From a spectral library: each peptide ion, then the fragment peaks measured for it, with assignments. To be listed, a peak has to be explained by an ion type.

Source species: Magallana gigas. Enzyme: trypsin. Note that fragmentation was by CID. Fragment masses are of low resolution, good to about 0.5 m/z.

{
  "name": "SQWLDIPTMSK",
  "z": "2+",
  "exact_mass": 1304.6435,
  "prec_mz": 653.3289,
  "mz": [216.07,234.17,365.41,402.30,487.28,498.24,515.35,545.91,563.33,564.46,612.30,630.28,644.59,676.41,725.24,743.41,791.53,904.52,1072.32,1090.54,1091.64,1159.51],
  "intensity": [136,36,33,245,31,46,218,133,725,44,61,119,216,208,118,401,448,403,125,999,27,46],
  "assignment": ["b2","y2","y3","b3","a4","b4-NH3","b4","y9++","y5","y5 isotope","b5-H2O","b5","parent-H2O++","y6","b6-H2O","b6","y7","y8","b9","y9","y9 isotope","b10"]
}
Estimated confidence: confident

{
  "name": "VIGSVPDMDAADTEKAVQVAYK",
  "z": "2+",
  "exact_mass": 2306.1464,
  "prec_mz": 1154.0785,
  "mz": [381.22,438.21,456.29,480.46,608.42,707.59,778.45,820.75,906.55,914.40,926.52,976.29,1035.54,1038.50,1048.31,1136.71,1137.67,1145.12,1244.54,1251.64,1252.70,1322.69,1323.68,1393.68,1394.72,1508.74,1509.79,1639.76,1640.86,1699.75,1700.75,1827.80,1833.78,1851.86,1852.90,1926.80,1927.85,1998.14],
  "intensity": [59,60,53,34,93,39,93,137,111,77,999,165,46,45,496,400,145,55,61,99,40,155,34,364,195,102,60,257,111,136,60,38,63,775,558,84,63,59],
  "assignment": ["y3","b5-H2O","b5","y4","y5","y6","y7","y15++","y8","b9","y17++","y18++","y9","b11-H2O","y20++","y10","y10 isotope","parent-H2O++","a13","y11","y11 isotope","y12","y12 isotope","y13","y13 isotope","y14","y14 isotope","y15","y15 isotope","b17","b17 isotope","b18","y17-H2O","y17","y17 isotope","b19","b19 isotope","b20"]
}
Estimated confidence: confident

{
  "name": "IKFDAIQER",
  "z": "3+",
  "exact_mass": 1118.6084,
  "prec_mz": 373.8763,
  "mz": [120.04,175.18,216.74,273.25,304.24,344.69,408.72,415.32,432.30,433.35,440.02,473.50,504.13,545.44,575.45,576.36,688.44],
  "intensity": [65,93,88,193,560,257,83,68,999,407,138,85,168,64,304,86,79],
  "assignment": ["imm. F","y1","y3++","y4++","y2","b6++","b7++","y3-NH3","y3","y3 isotope","y7++","b8++","y8++ or b4","y4","b5","b5 isotope","b6"]
}
Estimated confidence: confident